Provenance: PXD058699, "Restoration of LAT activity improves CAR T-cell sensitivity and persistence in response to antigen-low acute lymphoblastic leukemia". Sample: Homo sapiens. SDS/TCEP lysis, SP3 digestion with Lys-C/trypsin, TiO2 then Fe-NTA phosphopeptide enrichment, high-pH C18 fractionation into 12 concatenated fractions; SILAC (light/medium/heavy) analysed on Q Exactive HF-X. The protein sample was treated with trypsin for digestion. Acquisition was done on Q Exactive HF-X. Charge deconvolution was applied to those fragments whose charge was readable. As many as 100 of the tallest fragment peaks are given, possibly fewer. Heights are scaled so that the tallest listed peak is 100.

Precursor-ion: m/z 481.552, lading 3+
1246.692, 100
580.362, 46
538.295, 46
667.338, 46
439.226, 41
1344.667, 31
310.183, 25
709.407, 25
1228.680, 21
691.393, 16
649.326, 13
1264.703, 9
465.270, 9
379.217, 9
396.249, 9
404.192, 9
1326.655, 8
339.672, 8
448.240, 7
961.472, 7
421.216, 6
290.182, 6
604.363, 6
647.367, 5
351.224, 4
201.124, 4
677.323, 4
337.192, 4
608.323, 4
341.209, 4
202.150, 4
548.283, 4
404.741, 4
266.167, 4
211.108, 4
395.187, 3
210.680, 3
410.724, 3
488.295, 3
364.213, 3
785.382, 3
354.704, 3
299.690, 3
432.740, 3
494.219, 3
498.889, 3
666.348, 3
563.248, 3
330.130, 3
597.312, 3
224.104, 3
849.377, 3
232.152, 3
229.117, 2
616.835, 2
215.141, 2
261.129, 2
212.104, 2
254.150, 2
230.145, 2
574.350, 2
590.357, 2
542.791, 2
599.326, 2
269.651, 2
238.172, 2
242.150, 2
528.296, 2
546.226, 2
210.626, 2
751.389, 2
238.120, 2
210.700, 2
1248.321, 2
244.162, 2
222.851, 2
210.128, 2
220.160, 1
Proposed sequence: R(+6.02)S(+79.97)FS(+79.97)K(+4.03)EVEER(+6.02)
Conf.: 0.99
Modifications: a heavy SILAC label on R1, phosphorylation on S2, phosphorylation on S4, a SILAC label on K5 and a heavy SILAC label on R10 | Theoretical neutral mass: 1441.6344 Da | Intensity explained: 33% | Bonds covered: 5 of 9 | Species: Homo sapiens | Residues whose order the peaks leave open: R1-S2, F3-K5, E9-R10
Marked peaks: [(211.108, "y3-H2O 2+"), (232.152, "b2-H3PO4"), (269.651, "y4 2+"), (310.183, "y2"), (330.130, "b2"), (339.672, "b5-H3PO4 2+"), (379.217, "b3-H3PO4"), (404.192, "b6-H3PO4 2+"), (421.216, "y3-H2O"), (439.226, "y3"), (538.295, "y4"), (649.326, "y5-H2O"), (667.338, "y5")]